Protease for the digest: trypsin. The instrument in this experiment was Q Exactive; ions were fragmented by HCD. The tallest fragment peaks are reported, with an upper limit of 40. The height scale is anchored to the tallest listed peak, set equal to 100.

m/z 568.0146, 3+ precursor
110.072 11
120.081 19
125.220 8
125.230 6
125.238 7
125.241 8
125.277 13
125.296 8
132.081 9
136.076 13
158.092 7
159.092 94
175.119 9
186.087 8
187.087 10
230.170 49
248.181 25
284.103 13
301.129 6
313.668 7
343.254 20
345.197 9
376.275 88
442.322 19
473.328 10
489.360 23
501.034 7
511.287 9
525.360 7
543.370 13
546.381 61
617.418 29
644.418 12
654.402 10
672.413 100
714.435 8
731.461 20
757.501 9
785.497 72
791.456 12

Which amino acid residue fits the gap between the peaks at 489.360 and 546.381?
Observed difference: 57.021. Matching residue: glycine (G). Residue mass: 57.021.

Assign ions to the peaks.
158.092 = NA-CO internal, 159.092 = immonium W, 186.087 = NA internal, 230.170 = tag ion, 301.129 = WN internal, 343.254 = b1, 376.275 = y1, 442.322 = b2, 489.360 = y2, 525.360 = b3-H2O, 543.370 = b3, 546.381 = y3, 617.418 = y4, 644.418 = a4, 654.402 = b4-H2O, 672.413 = b4, 714.435 = y5-NH3, 731.461 = y5, 757.501 = a5, 785.497 = b5

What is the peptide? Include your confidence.
[+229.1629]-LVTELWNAGIK[+229.1629] (confident)

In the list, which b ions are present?
b1, b2, b3, b4 and b5.

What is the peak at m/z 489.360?
m/z 489.360 is due to y2, that is, the last 2 residues (IK), charge 1+.

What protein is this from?
histidine--tRNA ligase (hars, A0A8C5APG9), residues 443 to 453.